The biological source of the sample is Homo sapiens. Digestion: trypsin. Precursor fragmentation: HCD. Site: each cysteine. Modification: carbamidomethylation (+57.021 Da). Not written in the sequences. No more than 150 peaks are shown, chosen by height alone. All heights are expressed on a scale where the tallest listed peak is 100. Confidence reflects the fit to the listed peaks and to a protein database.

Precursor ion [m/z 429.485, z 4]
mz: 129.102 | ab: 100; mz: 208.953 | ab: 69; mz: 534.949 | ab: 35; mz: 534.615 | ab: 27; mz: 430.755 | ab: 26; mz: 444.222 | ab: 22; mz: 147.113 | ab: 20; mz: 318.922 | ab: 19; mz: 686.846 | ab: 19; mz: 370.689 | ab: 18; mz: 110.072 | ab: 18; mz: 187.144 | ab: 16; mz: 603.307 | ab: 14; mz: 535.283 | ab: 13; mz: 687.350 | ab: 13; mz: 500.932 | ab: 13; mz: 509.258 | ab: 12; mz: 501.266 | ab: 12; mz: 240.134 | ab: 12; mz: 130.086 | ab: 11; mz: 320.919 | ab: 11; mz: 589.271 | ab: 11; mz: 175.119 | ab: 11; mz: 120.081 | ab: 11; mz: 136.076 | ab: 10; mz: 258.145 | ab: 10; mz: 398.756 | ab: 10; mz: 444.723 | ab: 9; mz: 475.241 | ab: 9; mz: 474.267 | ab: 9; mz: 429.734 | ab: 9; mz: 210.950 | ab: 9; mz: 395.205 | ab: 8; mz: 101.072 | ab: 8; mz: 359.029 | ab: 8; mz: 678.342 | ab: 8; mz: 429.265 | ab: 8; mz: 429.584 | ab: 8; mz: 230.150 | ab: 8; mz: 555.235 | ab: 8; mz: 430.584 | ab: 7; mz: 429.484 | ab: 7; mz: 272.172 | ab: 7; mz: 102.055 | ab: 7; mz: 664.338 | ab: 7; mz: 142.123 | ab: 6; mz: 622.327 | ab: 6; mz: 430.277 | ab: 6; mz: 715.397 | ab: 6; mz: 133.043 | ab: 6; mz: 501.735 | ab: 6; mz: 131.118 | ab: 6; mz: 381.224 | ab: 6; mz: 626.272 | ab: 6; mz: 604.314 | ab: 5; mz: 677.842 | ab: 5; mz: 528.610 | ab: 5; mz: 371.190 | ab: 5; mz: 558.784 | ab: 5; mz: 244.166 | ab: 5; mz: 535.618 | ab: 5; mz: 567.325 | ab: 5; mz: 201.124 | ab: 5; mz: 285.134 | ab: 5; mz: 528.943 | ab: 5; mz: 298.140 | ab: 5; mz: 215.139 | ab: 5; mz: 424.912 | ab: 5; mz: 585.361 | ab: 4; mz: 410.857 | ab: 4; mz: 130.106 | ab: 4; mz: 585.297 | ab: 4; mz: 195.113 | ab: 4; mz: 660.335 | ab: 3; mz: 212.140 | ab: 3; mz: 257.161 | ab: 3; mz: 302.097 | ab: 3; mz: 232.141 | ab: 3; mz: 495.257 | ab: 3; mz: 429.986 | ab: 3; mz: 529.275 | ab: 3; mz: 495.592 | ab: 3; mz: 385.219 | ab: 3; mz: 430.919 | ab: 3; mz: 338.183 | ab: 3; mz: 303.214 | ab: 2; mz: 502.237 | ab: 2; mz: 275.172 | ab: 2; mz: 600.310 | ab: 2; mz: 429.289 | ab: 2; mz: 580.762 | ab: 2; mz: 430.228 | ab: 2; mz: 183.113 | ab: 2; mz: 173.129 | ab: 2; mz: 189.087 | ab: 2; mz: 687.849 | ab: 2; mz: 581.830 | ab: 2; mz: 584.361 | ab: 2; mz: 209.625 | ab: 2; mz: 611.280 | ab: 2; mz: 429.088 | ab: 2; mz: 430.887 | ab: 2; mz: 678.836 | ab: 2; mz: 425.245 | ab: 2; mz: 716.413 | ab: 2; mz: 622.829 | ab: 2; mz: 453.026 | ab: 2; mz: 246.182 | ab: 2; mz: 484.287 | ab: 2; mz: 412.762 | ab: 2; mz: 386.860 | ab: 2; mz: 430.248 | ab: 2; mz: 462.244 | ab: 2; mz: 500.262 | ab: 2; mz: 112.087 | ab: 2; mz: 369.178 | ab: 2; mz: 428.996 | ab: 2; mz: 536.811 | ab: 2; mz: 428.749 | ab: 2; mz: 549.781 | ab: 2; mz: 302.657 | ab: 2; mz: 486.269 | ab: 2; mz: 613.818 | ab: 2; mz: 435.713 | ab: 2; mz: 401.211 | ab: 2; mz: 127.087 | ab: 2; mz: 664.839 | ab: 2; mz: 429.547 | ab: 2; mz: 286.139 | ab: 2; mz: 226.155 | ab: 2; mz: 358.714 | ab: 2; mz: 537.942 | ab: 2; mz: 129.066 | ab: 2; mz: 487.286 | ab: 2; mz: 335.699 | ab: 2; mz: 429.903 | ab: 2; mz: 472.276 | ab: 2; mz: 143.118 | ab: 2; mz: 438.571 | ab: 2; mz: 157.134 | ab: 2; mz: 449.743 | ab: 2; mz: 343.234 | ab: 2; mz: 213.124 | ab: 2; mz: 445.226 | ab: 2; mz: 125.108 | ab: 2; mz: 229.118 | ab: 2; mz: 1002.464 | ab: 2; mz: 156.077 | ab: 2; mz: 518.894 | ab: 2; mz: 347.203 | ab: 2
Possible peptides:
* LTKEKLDFHEAQQK (0.99)
Mods: none; Monoisotopic mass: 1713.9050 Da; Share of listed intensity explained: 50%; Backbone bonds with an ion: 11 of 13; Source protein: Zinc finger protein 638 (ZNF638, Q14966); Protein's organism: Homo sapiens; Neutral mass: 1713.911 Da; Order not shown by the fragments: K5-L6, A11-Q12
Labelled peaks: [(101.072, "imm(Q)"), (102.055, "imm(E)"), (110.072, "imm(H)"), (120.081, "imm(F)"), (129.102, "y1-H2O"), (130.086, "y1-NH3"), (130.106, "y1-H2O iso1"), (147.113, "y1"), (187.144, "a2"), (215.139, "b2"), (257.161, "y2-H2O"), (258.145, "y2-NH3"), (275.172, "y2"), (343.234, "b3"), (370.689, "y6++"), (371.190, "y6++ iso1"), (385.219, "y3-H2O"), (401.211, "y13++++"), (429.484, "precursor++++"), (429.734, "precursor++++ iso1"), (429.986, "precursor++++ iso2"), (435.713, "y7-NH3++"), (444.222, "y7++"), (444.723, "y7++ iso1"), (445.226, "y7++ iso2"), (472.276, "b4"), (474.267, "y4"), (487.286, "int(TKEK)"), (500.932, "y12+++"), (501.266, "y12+++ iso1"), (501.735, "y8++"), (502.237, "y8++ iso1"), (534.615, "y13+++"), (534.949, "y13+++ iso1"), (535.283, "y13+++ iso2"), (535.618, "y13+++ iso3"), (585.297, "y5-H2O"), (603.307, "y5"), (604.314, "y5 iso1"), (613.818, "y10-NH3++"), (622.327, "y10++"), (622.829, "y10++ iso1"), (677.842, "y11-H2O++"), (678.342, "y11-H2O++ iso1"), (686.846, "y11++"), (687.350, "y11++ iso1"), (687.849, "y11++ iso2"), (1002.464, "y8")]